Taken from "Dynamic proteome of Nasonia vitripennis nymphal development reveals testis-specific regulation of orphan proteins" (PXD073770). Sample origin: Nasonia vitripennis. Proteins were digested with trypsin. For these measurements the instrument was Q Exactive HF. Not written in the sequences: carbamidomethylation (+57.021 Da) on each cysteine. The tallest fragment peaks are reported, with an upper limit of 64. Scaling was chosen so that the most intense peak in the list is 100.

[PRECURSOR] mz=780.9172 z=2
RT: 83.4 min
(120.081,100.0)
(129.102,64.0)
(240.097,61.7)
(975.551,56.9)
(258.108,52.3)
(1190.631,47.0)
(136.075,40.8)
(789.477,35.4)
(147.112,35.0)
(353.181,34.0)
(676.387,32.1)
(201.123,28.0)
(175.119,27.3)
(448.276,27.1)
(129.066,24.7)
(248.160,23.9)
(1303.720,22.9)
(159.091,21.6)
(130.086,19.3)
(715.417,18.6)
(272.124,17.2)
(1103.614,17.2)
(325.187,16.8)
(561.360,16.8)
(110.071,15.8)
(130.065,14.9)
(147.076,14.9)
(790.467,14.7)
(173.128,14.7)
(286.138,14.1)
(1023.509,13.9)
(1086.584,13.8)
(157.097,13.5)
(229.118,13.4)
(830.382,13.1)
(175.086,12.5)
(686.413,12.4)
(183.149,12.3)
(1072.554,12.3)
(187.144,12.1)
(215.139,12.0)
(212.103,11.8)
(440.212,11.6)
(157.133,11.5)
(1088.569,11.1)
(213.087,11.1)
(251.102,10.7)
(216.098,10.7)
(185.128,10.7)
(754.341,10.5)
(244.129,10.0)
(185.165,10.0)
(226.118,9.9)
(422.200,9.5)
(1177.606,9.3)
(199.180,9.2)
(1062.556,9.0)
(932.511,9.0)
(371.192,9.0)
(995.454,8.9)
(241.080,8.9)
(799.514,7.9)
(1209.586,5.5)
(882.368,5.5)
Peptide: EQLSQWLDLSLTK
Confidence: 99%
Next best: none found
Mods: none
Calculated monoisotopic mass: 1559.8195 Da
Precursor mass error: +0.2 ppm
Matched intensity: 54%
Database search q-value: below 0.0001
Measured neutral mass: 1559.820 Da
Peak identities: 129.10 = y1-H2O, 130.09 = y1-NH3, 147.11 = y1, 159.09 = W immonium, 173.13 = internal-LS-CO, 187.14 = internal-LT-CO, 201.12 = internal-LS, 215.14 = internal-LT, 216.10 = internal-SQ, 229.12 = internal-LD, 240.10 = b2-H2O, 241.08 = b2-NH3, 248.16 = y2, 258.11 = b2, 353.18 = b3-H2O, 371.19 = b3, 440.21 = b4-H2O, 448.28 = y4, 561.36 = y5, 676.39 = y6, 789.48 = y7, 975.55 = y8, 1086.58 = y9-NH3, 1103.61 = y9, 1190.63 = y10, 1303.72 = y11